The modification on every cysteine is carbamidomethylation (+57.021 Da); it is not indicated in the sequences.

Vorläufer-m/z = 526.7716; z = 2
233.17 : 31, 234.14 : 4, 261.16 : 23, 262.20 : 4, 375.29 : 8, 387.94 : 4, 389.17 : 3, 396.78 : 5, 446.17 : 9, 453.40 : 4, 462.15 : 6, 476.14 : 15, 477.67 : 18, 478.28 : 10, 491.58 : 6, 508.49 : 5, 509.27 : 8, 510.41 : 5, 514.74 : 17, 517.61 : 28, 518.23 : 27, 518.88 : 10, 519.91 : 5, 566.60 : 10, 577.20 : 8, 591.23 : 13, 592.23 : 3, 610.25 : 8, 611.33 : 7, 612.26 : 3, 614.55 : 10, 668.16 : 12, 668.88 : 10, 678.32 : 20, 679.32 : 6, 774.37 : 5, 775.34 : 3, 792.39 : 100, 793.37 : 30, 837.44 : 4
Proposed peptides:
1) FLNSDSTLR, 99%
Modifications: none; Calculated monoisotopic mass: 1051.5298 Da; Precursor mass error: -1.1 ppm; Intensity explained: 60%; Bonds covered: 5 of 8; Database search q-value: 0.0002; Neutral mass: 1051.529 Da; Order taken from the database: S6-R9
Explained peaks:
476.14 y4
591.23 y5
678.32 y6
792.39 y7
396.78 y7(2+)
453.40 y8(2+)
261.16 b2
375.29 b3
462.15 b4
577.20 b5
774.37 y7-18
233.17 a2
517.61 precursor-18(2+)
592.23 y5 M+1
679.32 y6 M+1
793.37 y7 M+1

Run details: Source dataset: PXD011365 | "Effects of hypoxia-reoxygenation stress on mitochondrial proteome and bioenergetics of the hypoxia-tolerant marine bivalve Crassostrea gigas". Sample origin: Magallana gigas. Conditions of this sample: material: gill mitochondria; extract: phosphoprotein-enriched mitochondrial proteins. Protein cleavage by trypsin. Fragment m/z values are accurate only to about 0.5.